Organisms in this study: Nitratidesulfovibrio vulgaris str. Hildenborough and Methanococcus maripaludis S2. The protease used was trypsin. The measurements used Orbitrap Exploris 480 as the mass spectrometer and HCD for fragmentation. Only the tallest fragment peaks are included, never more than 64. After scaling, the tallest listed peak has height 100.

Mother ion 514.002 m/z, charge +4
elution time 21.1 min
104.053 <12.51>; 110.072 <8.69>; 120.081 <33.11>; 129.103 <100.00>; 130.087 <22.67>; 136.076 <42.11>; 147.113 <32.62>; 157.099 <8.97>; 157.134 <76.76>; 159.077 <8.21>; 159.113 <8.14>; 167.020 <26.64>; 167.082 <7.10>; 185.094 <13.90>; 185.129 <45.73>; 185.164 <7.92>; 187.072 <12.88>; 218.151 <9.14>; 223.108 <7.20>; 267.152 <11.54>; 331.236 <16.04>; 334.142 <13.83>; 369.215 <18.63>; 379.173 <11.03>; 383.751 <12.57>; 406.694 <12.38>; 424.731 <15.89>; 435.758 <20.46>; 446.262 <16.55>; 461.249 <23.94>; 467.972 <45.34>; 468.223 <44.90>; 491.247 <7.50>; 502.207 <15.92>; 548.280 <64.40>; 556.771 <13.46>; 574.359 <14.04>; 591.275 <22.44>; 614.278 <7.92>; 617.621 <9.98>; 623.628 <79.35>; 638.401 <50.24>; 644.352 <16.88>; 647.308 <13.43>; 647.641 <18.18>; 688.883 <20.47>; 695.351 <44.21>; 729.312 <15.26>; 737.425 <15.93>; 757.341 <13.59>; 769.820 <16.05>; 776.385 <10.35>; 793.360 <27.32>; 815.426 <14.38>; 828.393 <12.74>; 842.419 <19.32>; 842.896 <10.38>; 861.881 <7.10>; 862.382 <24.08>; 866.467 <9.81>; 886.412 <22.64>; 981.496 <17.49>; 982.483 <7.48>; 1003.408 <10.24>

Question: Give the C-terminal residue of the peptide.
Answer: Lysine, i.e. K.

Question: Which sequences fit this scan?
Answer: IAPSVKDDDMDEYKDLAK
Reliability: confident, 99%

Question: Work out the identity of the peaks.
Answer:
y1+ +K: 147.113
y2+ +A: 218.151
y3+ +L: 331.236
y4+ +D: 446.262
y5+ +K: 574.359
y6+ +Y: 737.425
y7+ +E: 866.467
y8+ +D: 981.496
y8++: 491.247
y9++ +M: 556.771
y12++ +DDD: 729.312
y13++ +K: 793.360
y14++ +V: 842.896
y15++ +S: 886.412
y15+++: 591.275
y16+++ +P: 623.628
y16++++: 467.972
y17+++ +A: 647.308
b2+ +IA: 185.129
b4+ +PS: 369.215
b15++: 861.881
y1-H2O+: 129.103
y1-NH3+: 130.087
y7-H2O++: 424.731
a2+: 157.134
int PS-CO: 157.099
int PS-H2O: 167.082
int PS: 185.094
imm. M: 104.053
imm. Y: 136.076
y16++++ 13C: 468.223
y17+++ 13C: 647.641